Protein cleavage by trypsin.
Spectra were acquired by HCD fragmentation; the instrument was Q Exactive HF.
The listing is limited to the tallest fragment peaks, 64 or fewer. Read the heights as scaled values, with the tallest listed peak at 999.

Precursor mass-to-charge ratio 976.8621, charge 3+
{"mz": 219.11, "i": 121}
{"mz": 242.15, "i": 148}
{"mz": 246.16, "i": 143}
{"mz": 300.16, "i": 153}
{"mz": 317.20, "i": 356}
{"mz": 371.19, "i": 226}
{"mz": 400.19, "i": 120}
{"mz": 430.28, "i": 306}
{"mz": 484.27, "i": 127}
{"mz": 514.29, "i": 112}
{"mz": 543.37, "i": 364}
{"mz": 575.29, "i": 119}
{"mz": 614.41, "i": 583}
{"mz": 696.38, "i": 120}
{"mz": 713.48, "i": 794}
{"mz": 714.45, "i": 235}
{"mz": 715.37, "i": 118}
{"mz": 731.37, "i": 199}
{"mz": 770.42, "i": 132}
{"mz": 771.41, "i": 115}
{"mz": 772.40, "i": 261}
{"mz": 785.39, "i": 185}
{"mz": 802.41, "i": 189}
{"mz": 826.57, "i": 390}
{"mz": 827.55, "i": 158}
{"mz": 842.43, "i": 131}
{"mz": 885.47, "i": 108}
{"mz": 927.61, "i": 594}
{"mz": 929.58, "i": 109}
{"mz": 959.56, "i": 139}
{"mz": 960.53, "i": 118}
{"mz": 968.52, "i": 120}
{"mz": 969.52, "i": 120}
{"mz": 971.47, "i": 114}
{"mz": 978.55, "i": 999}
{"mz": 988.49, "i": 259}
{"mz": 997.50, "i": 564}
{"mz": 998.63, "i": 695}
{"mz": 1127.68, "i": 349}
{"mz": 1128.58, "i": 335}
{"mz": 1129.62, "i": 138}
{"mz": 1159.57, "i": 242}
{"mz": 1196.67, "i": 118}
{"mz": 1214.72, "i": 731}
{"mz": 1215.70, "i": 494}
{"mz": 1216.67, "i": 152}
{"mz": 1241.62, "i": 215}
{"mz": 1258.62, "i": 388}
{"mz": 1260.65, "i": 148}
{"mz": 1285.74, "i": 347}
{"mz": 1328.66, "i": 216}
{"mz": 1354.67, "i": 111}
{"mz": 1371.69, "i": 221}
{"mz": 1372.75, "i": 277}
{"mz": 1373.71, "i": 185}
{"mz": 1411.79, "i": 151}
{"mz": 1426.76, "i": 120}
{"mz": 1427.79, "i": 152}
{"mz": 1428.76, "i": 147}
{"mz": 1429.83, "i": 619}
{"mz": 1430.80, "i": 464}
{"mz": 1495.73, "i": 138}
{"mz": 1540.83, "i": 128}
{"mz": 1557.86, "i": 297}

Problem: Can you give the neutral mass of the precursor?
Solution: That works out to 2927.564 Da: (m/z − 1.00728) × 3.

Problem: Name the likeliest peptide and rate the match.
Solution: AFLNEK[+27.9949]AGEGGGVIQGSASEATLVALLAAR, highly likely, 90%

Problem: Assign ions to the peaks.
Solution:
219.11: b2+
242.15: int(IQ)
246.16: y2+
317.20: y3+
430.28: y4+
543.37: y5+
575.29: b5+
614.41: y6+
713.48: y7+
731.37: b6+
770.42: y16-H2O++
785.39: b7-NH3+
802.41: b7+
826.57: y8+
927.61: y9+
988.49: b9+
998.63: y10+
1127.68: y11+
1159.57: b12+
1214.72: y12+
1241.62: b26-NH3++
1258.62: b13+
1285.74: y13+
1354.67: b14-NH3+
1371.69: b14+
1411.79: y15-H2O+
1429.83: y15+
1540.83: y16-NH3+
1557.86: y16+

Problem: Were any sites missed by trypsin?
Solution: Zero missed sites.

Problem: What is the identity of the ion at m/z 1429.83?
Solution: m/z 1429.83 is labelled y15+, which refers to the last 15 residues (GSASEATLVALLAAR), charge 1+.